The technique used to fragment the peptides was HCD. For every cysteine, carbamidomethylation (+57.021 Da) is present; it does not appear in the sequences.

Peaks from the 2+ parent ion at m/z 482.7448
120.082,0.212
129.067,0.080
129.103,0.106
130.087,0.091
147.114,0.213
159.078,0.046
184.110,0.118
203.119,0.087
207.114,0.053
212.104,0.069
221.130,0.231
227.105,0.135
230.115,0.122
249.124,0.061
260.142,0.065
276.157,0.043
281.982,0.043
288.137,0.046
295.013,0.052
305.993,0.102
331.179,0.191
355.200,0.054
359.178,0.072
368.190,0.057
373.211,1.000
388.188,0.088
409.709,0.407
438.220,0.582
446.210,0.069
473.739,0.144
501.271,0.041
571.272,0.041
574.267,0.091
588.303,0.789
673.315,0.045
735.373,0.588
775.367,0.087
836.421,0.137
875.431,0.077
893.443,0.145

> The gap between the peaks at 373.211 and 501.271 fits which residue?
The distance between the peaks is 128.060, which fits the residue mass of glutamine (Q), 128.059.

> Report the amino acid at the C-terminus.
Lysine (K)

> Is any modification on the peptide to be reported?
Modifications to report: none.

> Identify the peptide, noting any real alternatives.
AGTFSQPEK
Certainty: confident
Competing matches: n/a

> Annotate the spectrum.
373.211 -> y3, 588.303 -> y5, 735.373 -> y6, 438.220 -> y8-H2O 2+, 409.709 -> y7-H2O 2+, 221.130 -> internal-TF-CO, 147.114 -> y1, 120.082 -> F immonium, 893.443 -> y8, 473.739 -> parent-H2O 2+, 836.421 -> y7, 227.105 -> internal-PE, 230.115 -> b3, 129.103 -> y1-H2O, 130.087 -> y1-NH3, 574.267 -> b6-H2O, 129.067 -> b2, 875.431 -> y8-H2O, 359.178 -> b4-H2O, 446.210 -> b5-H2O, 212.104 -> b3-H2O, 249.124 -> internal-TF, 368.190 -> y6 2+, 355.200 -> y3-H2O, 159.078 -> internal-GT, 276.157 -> y2, 571.272 -> y5-NH3, 501.271 -> y4